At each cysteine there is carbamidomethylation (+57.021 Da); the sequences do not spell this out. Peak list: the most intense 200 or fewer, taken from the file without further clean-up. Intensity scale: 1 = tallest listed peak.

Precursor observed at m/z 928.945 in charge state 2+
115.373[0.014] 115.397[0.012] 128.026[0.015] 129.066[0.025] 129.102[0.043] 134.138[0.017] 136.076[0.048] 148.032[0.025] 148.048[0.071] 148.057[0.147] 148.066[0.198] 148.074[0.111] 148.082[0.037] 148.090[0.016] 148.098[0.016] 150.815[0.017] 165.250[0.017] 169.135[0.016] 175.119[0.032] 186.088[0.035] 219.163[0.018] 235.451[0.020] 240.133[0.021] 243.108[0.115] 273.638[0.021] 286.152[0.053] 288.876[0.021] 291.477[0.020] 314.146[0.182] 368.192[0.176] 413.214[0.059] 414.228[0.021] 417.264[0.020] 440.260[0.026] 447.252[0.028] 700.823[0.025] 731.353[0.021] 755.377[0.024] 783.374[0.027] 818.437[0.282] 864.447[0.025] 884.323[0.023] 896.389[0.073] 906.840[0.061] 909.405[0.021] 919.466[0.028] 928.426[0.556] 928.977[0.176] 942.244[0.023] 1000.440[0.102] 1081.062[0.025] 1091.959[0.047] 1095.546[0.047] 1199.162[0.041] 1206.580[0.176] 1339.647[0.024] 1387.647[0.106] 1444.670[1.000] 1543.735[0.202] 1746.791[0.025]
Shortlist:
1. GANAVGYT[+27.9949]NYPDNVVFK (confidence 40%)
Precursor neutral mass: 1855.875 Da
Assigned peaks: y7 = 818.437, y9 = 1095.546, y11 = 1387.647, y12 = 1444.670, y13 = 1543.735, b2 = 129.066, b3 = 243.108, b4 = 314.146, b5 = 413.214, y1-H2O = 129.102, y10-H2O = 1206.580, a4 = 286.152, int AN = 186.088, Imm-Y = 136.076

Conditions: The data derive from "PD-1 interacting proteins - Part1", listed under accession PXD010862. The sample was sourced from Mus musculus. The peptides come from proteins digested with trypsin. Instrument for these spectra: Orbitrap Fusion Lumos. Peaks come from MaxQuant's processed lists, in which most multiply charged fragments are given as 1+.